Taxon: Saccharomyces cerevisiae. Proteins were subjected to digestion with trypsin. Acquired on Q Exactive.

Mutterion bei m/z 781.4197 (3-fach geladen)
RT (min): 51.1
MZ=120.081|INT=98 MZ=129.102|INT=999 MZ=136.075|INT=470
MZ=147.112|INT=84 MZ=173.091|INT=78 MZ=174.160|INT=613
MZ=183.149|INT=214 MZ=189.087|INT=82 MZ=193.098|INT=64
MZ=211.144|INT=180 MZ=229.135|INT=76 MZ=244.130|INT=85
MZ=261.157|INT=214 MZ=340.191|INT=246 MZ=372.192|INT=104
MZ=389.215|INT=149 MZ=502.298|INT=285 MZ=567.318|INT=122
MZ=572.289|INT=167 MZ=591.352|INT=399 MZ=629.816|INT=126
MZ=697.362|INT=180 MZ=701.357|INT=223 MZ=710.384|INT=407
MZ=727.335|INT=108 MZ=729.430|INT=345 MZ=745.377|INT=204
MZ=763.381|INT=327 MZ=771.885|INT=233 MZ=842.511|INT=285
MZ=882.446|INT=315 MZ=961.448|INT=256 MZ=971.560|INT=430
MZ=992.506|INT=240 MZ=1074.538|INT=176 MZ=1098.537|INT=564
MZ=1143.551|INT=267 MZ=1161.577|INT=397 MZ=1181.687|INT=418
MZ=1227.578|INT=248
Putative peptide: VGTTEKEESLSPLELNILQNK
Reliability: almost certain
Other candidates: -
Molecular formula: C101H172N26O37
Monoisotopic mass: 2341.2377 Da
Mass error: -0.2 ppm
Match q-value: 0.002
From protein: Glucan 1,3-beta-glucosidase 2 (EXG2, P52911)
Position in protein: 23-43
Precursor neutral mass: 2341.237 Da
Termini: one end was not made by the enzyme
Ions assigned:
129.10	a2
147.11	y1
183.15	internal PL-CO
211.14	internal PL
244.13	y2-NH3
261.16	y2
340.19	internal PLE
372.19	y3-NH3
389.22	y3
502.30	y4
567.32	internal PLELN
572.29	b11-H2O²⁺
591.35	y10²⁺
629.82	b12²⁺
729.43	y6
745.38	b7
842.51	y7
961.45	b9
971.56	y8
1074.54	b10
1143.55	b11-H2O
1161.58	b11
1181.69	y10